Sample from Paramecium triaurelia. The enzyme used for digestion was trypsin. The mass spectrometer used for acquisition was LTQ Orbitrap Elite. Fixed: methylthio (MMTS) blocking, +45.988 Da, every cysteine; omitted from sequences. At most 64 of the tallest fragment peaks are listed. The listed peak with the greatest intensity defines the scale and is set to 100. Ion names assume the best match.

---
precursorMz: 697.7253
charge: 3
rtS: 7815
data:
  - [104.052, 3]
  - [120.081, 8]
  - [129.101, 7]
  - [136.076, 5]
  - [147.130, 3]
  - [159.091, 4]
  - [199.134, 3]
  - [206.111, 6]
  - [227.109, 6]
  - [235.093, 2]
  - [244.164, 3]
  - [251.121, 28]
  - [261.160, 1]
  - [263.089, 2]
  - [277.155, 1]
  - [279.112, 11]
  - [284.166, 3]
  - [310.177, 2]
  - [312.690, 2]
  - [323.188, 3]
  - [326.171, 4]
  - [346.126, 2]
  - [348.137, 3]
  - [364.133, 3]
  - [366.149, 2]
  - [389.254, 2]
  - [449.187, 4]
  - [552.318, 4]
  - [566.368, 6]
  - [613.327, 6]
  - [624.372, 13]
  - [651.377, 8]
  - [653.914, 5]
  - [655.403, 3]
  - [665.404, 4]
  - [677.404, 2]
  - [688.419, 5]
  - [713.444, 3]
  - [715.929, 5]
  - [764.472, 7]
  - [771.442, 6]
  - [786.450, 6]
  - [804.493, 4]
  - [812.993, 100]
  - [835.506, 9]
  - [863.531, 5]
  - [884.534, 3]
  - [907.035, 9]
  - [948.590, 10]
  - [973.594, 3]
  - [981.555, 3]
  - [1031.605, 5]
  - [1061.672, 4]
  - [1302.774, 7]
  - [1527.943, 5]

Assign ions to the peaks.
| m/z | ion |
|---|---|
| 389.254 | y3 +NKK |
| 552.318 | y4 +Y |
| 665.404 | y5 +I |
| 835.506 | y7 +GI |
| 948.590 | y8 +L |
| 1061.672 | y9 +I |
| 715.929 | y12++ +QQL |
| 1527.943 | y13 +P |
| 764.472 | y13++ |
| 812.993 | y14++ +P |
| 863.531 | y15++ +T |
| 907.035 | y16++ +S |
| 279.112 | b2 +MF |
| 366.149 | b3 +S |
| 129.101 | y1-H2O |
| 804.493 | y14-NH3++ |
| 348.137 | b3-H2O |
| 449.187 | b4-H2O |
| 251.121 | a2 |
| 277.155 | internal IY |
| 677.404 | internal PPQQLI |
| 104.052 | imm(M) |
| 120.081 | imm(F) |
| 136.076 | imm(Y) |

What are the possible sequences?
MFSTPPQQLILGIIYNKK
How sure: confident

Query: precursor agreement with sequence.
We calculate m/z 697.7272, so the error is -2.7 ppm.

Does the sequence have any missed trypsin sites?
1; cleavage was missed after K17.

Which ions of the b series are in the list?
b2 and b3.